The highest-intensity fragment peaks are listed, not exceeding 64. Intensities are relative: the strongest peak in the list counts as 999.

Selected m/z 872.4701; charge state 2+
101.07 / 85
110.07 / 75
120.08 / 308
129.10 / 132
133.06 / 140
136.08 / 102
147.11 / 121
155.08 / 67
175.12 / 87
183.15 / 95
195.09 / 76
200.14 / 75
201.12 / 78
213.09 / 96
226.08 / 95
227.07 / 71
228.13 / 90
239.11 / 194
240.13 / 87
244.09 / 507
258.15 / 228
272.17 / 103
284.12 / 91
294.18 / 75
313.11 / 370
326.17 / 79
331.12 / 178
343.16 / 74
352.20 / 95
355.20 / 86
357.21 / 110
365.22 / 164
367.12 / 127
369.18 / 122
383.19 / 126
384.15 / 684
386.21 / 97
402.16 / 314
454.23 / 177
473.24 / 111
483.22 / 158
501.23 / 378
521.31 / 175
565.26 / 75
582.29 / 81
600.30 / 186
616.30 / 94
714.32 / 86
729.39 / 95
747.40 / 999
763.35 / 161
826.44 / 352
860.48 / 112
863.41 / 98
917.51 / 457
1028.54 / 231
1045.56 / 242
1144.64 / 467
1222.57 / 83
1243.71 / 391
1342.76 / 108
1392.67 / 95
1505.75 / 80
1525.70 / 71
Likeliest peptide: DQSAVVVQGLPEGVAFK (very high, 99%)
Mass error: +3.1 ppm; Intensity explained: 73%; Backbone bonds with an ion: 13 of 16; Taxon: Homo sapiens; Neutral mass: 1742.926 Da
Peak labels: y1 147.11 | y2 294.18 | y3 365.22 | y5 521.31 | y7 747.40 | y8 860.48 | y9 917.51 | y10 1045.56 | y11 1144.64 | y12 1243.71 | b2 244.09 | b3 331.12 | b4 402.16 | b5 501.23 | b6 600.30 | y1-H2O 129.10 | y7-H2O 729.39 | y10-NH3 1028.54 | b2-H2O 226.08 | b2-NH3 227.07 | b3-H2O 313.11 | b4-H2O 384.15 | b5-H2O 483.22 | b6-H2O 582.29 | a5 473.24 | internal-VQ-CO 200.14 | internal-VQ 228.13 | internal-SAV-H2O 240.13 | internal-SAV 258.15 | internal-PEG 284.12 | internal-SAVV 357.21 | internal-PEGV 383.19 | internal-PEGVA 454.23 | imm(Q) 101.07 | imm(F) 120.08

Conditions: The analysed material came from Homo sapiens. Recorded for this sample: material: tumor tissue; clinical group: adamantinomatous craniopharyngioma. For digestion, trypsin was used. Setup: Q Exactive Plus, HCD.